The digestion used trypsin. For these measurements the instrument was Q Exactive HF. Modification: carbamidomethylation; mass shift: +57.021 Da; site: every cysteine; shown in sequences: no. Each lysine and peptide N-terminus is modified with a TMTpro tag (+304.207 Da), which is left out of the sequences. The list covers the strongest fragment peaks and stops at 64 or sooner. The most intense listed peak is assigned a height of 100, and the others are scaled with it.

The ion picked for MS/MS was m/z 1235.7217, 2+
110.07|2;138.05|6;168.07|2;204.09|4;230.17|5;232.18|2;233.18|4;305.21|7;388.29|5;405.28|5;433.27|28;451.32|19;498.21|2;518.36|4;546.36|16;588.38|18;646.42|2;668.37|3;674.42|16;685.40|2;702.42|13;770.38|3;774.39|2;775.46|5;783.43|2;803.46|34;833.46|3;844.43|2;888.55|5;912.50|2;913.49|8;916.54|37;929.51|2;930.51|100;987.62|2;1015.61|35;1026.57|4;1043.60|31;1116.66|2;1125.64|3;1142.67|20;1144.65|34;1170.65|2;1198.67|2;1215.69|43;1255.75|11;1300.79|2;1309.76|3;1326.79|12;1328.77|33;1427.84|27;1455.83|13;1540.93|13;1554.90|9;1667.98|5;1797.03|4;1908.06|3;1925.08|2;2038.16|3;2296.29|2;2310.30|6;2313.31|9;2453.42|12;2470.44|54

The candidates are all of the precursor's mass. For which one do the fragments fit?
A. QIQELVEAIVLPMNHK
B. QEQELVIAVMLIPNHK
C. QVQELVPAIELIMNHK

A, that is, QIQELVEAIVLPMNHK.

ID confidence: 99%
Fragment ions: 110.07 immonium H, 305.21 cleaved tag, 405.28 a1+, 433.27 b1+, 451.32 y1+, 518.36 a2+, 546.36 b2+, 588.38 y2+, 646.42 a3+, 674.42 b3+, 685.40 y3-NH3+, 702.42 y3+, 775.46 a4+, 803.46 b4+, 833.46 y4+, 888.55 a5+, 913.49 y5-NH3+, 916.54 b5+, 930.51 y5+, 987.62 a6+, 1015.61 b6+, 1026.57 y6-NH3+, 1043.60 y6+, 1116.66 a7+, 1125.64 y7-NH3+, 1142.67 y7+, 1144.65 b7+, 1198.67 b8-NH3+, 1215.69 b8+, 1255.75 y8+, 1300.79 a9+, 1309.76 y9-NH3+, 1326.79 y9+, 1328.77 b9+, 1427.84 b10+, 1455.83 y10+, 1540.93 b11+, 1554.90 y11+, 1667.98 y12+, 1797.03 y13+, 1908.06 y14-NH3+, 1925.08 y14+, 2038.16 y15+, 2470.44 parent+